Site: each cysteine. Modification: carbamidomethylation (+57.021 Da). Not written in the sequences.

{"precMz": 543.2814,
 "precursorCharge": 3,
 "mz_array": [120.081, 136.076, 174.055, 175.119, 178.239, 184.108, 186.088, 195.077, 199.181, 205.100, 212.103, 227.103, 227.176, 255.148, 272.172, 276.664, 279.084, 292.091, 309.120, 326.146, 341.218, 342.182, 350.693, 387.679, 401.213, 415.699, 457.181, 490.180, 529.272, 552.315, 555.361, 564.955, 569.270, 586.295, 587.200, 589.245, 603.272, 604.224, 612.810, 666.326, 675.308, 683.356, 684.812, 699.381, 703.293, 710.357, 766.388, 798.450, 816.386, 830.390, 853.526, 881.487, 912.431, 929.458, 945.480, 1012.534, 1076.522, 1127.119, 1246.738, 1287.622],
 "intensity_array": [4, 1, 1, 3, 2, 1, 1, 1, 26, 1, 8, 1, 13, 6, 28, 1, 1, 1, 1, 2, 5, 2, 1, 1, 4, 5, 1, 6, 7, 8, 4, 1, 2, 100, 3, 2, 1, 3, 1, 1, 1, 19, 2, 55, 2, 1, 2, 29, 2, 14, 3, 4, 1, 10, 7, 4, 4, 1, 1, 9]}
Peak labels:
- y1, 175.119
- internal-NP-CO, 184.108
- internal-GQ, 186.088
- a2, 199.181
- internal-NP, 212.103
- internal-EP, 227.103
- b2, 227.176
- y2-NH3, 255.148
- y2, 272.172
- internal-MM[Oxidation], 279.084
- internal-NPN, 326.146
- b3, 341.218
- y3, 401.213
- internal-PNMM[Oxidation], 490.180
- y4, 529.272
- b5, 552.315
- y5-NH3, 569.270
- y5, 586.295
- internal-PNMM[Oxidation]V, 589.245
- b6-NH3, 666.326
- b6, 683.356
- y6, 699.381
- b7-CH4SO, 766.388
- y7, 798.450
- b7, 830.390
- y8-CH4SO, 881.487
- b8-NH3, 912.431
- b8, 929.458
- y8, 945.480
- y9, 1076.522
- y11, 1287.622
Rank 1: LINPNMM[Oxidation]VLGQEPR
Confidence: very high
Modifications: oxidation on M7; Elemental formula: C69H118N20O21S2; Precursor mass error: +0.1 ppm; Bond coverage: 11 of 13; Protein match: 26S proteasome non-ATPase regulatory subunit 14 (LOC118281829, A0A2H1VXS1); Location: 163-176; Protein's organism: Spodoptera frugiperda

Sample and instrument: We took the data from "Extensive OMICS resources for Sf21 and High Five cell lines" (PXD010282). Species in the dataset: Spodoptera frugiperda and Trichoplusia ni. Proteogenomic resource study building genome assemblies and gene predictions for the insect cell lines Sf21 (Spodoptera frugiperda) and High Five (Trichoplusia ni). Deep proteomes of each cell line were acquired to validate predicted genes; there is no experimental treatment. Sample details: strain: High Five; material: cells; extract: tryptic peptides, high pH reversed-phase prefractionated; method: MaxQuant Andromeda peak list, HCD FTMS. Digest: trypsin. Fragment peaks have been charge-reduced to 1+ wherever their charge could be determined.